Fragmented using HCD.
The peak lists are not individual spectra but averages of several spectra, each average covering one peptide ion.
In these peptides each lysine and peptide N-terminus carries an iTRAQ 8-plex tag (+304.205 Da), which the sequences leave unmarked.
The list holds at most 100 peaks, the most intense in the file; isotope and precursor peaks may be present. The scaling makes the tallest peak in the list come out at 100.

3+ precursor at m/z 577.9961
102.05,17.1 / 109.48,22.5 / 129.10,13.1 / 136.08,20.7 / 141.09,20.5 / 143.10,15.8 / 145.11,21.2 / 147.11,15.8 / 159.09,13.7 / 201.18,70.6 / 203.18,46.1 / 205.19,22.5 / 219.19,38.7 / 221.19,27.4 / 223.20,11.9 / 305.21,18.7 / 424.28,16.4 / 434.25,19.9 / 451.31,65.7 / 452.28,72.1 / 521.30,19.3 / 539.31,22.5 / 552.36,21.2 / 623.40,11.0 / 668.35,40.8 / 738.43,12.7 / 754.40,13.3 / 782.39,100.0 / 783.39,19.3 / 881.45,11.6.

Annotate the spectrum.
- 102.05: imm(E)
- 305.21: whole tag
- 424.28: a1
- 451.31: y1
- 452.28: b1
- 521.30: b2-H2O
- 539.31: b2
- 552.36: y2
- 623.40: y3
- 668.35: b3
- 738.43: y4
- 754.40: a4
- 782.39: b4
- 783.39: b4 M+1
- 881.45: b5

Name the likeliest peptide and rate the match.
FSENVLDATK 0.99